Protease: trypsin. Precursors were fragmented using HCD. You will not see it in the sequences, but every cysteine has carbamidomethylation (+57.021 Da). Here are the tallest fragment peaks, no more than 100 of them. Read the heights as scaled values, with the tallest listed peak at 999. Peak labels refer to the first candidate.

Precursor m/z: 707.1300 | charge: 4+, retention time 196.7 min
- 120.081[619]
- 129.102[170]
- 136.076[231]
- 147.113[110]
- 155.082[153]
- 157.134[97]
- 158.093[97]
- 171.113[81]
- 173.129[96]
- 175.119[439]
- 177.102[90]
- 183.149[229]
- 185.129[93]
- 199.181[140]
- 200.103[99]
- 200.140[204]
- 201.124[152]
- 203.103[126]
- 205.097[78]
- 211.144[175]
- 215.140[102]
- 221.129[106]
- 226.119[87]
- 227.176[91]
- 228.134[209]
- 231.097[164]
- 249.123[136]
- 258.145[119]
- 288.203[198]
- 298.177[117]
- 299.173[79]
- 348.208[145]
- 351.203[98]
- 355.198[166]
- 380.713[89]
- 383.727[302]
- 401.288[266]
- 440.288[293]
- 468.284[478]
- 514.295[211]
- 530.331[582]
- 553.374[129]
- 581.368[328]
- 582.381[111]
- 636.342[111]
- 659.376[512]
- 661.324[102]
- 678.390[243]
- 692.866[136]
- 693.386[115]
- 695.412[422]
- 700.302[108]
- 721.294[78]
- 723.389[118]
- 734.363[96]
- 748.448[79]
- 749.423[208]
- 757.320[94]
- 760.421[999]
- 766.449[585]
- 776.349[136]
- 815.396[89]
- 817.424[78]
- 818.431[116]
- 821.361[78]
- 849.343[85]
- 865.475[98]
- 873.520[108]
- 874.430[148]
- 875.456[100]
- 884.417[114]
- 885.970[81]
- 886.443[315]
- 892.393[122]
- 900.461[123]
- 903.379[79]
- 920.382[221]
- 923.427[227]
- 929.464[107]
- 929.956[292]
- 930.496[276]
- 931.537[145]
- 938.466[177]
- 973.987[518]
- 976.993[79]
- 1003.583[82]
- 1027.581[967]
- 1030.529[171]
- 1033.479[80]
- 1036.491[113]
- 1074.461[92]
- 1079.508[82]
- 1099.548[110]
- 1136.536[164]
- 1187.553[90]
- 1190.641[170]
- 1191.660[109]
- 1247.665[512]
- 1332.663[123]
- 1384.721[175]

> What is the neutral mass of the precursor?
From (m/z − 1.00728) × 4 we get 2824.491 Da.

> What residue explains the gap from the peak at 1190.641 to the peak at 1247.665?
The observed gap, 57.024, agrees with the residue mass of glycine (G), 57.021.

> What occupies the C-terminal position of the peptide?
Residue: arginine (R).

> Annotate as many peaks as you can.
y1 +R (175.119) | y2 +L (288.203) | y3 +L (401.288) | y4 +E (530.331) | y5 +E (659.376) | y6 +T (760.421) | y6++ (380.713) | y9 +PGI (1027.581) | y9++ (514.295) | y10 +Y (1190.641) | y11 +G (1247.665) | y12 +H (1384.721) | y12++ (692.866) | y15++ +DTF (874.430) | y16++ +Q (938.466) | y17++ +A (973.987) | y18++ +L (1030.529) | b2 +PL (211.144) | b3 +S (298.177) | b4 +G (355.198) | b5 +L (468.284) | b6 +L (581.368) | b7 +N (695.412) | b8 +A (766.449) | b16++ (818.431) | b19++ +YPG (976.993) | y1-NH3 (158.093) | y16-H2O++ (929.464) | y16-NH3++ (929.956) | b7-NH3 (678.390) | b8-NH3 (749.423) | a2 (183.149) | a5 (440.288) | a6 (553.374) | internal PG (155.082) | internal AL-CO (157.134) | internal GL (171.113) | internal LS-CO (173.129) | internal AL (185.129) | internal LL-CO (199.181) | internal AQ (200.103) | internal LN-CO (200.140) | internal LS (201.124) | internal TE-CO (203.103) | internal IT (215.140) | internal TF-CO (221.129) | internal LL (227.176) | internal LN (228.134) | internal TE (231.097) | internal TF (249.123) | internal LSG (258.145) | internal LNA (299.173) | Imm-F (120.081) | Imm-Y (136.076)

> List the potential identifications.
{"PLSGLLNALAQDTFHGYPGITEELLR": "90%"}

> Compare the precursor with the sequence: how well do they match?
The calculated m/z is 707.1263, so the error is +5.3 ppm.